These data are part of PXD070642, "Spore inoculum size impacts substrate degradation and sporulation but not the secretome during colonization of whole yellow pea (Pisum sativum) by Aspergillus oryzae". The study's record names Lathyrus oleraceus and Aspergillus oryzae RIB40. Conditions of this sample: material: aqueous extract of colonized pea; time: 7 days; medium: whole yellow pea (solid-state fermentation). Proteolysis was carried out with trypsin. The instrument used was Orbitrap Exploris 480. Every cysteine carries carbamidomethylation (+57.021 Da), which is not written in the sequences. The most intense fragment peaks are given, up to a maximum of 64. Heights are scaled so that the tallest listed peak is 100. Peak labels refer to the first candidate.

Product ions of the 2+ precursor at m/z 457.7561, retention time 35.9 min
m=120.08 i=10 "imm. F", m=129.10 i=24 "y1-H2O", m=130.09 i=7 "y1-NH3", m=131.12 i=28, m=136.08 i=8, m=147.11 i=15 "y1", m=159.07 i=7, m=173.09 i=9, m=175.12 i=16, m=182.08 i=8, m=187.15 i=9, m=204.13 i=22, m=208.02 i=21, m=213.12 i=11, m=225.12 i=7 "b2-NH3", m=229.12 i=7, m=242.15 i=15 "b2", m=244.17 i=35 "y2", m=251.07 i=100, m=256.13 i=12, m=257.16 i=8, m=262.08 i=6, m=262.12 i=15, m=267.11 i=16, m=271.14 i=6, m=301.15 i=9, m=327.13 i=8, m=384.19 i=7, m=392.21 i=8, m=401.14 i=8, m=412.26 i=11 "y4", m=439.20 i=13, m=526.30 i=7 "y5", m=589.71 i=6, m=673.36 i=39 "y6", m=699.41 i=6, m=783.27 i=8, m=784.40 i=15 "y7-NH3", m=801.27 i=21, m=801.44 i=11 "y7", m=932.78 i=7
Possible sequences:
  LQFNPAPK | 99%
Share of listed intensity explained: 32% | Bonds covered: 6 of 7 | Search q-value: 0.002 | Precursor neutral mass: 913.498 Da | Order taken from the database: P5-A6